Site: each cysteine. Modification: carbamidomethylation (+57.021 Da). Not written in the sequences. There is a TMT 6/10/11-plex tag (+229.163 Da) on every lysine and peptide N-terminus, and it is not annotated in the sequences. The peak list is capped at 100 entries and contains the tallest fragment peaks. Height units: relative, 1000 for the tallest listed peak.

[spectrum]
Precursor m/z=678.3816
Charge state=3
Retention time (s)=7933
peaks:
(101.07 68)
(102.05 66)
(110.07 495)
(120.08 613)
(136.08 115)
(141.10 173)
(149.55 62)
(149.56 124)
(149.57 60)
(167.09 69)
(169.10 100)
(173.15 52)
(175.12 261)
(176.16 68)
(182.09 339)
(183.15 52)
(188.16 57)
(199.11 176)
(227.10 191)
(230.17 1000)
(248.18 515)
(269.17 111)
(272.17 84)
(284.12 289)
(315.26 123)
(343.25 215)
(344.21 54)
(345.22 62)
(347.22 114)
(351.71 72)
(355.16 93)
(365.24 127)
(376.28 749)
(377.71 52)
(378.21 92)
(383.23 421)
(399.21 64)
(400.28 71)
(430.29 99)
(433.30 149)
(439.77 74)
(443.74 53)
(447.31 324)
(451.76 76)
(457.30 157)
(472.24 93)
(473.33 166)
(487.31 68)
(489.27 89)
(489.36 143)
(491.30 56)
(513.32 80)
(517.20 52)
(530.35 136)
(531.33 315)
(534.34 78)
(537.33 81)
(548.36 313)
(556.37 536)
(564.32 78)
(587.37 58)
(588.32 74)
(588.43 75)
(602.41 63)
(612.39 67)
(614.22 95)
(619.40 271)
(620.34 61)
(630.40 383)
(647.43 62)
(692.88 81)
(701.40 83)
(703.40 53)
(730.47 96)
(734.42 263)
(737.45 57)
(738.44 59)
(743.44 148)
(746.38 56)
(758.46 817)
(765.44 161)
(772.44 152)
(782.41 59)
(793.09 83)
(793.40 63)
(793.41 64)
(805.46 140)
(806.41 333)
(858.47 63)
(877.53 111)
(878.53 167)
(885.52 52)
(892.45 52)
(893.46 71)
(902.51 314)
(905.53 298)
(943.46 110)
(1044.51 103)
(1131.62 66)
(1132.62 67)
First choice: ISTVQFPEPADATAK
Confidence: very strong
Next best: none found
Theoretical neutral mass: 2032.1247 Da | Matched intensity: 47% | Cleavages seen: 13 of 14 | Order not shown by the fragments: P7-E8
Assignments: {"230.17": "cleaved tag", "758.46": "b5", "376.28": "y1", "120.08": "imm. F", "630.40": "b4", "447.31": "y2", "531.33": "b3", "902.51": "y7", "548.36": "y3", "905.53": "b6", "284.12": "internal PAD", "619.40": "y4", "734.42": "y5", "343.25": "b1", "805.46": "y6", "530.35": "y3-H2O", "315.26": "a1", "877.53": "a6", "430.29": "b2", "730.47": "a5", "355.16": "internal PADA", "513.32": "b3-H2O", "451.76": "y7 2+", "101.07": "imm. Q", "612.39": "b4-H2O", "1132.62": "b8 isotope", "102.05": "imm. E", "1131.62": "b8", "602.41": "a4"}

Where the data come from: The biological material was derived from Sus scrofa domesticus. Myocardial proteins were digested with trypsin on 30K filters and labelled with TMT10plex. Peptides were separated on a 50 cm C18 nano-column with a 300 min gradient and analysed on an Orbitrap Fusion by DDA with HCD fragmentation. Sample conditions: strain: Large White; material: myocardial tissue. Protein cleavage by trypsin. Spectra were recorded on Orbitrap Fusion using HCD fragmentation.